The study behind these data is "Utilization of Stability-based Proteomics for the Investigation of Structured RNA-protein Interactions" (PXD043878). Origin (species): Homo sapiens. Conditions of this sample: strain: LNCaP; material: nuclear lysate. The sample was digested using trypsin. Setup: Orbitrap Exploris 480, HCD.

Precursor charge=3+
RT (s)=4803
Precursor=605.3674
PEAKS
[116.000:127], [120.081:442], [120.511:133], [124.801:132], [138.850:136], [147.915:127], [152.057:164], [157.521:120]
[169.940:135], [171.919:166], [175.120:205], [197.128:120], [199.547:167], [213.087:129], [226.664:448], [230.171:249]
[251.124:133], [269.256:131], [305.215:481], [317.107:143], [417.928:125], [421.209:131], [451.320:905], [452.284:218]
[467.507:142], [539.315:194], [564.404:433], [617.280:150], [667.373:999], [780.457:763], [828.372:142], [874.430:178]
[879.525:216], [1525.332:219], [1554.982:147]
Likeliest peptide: (+304.21)-FSQLVEELLK(+304.21) (near certain, 99%)
Molecular formula: C72[13C]14H142N14[15N]4O23
Monoisotopic mass: 1813.0846 Da
Share of listed intensity explained: 53%
Backbone bonds with an ion: 7 of 9
From protein: Breast cancer type 1 susceptibility protein (BRCA1, P38398)
Residues: 79-88
Species: Homo sapiens
Observed mass: 1813.080 Da
Fragment assignments: F immonium = 120.081; cleaved tag = 305.215; y1+ = 451.320; b1+ = 452.284; b2+ = 539.315; y2+ = 564.404; b3+ = 667.373; b4+ = 780.457; b5+ = 879.525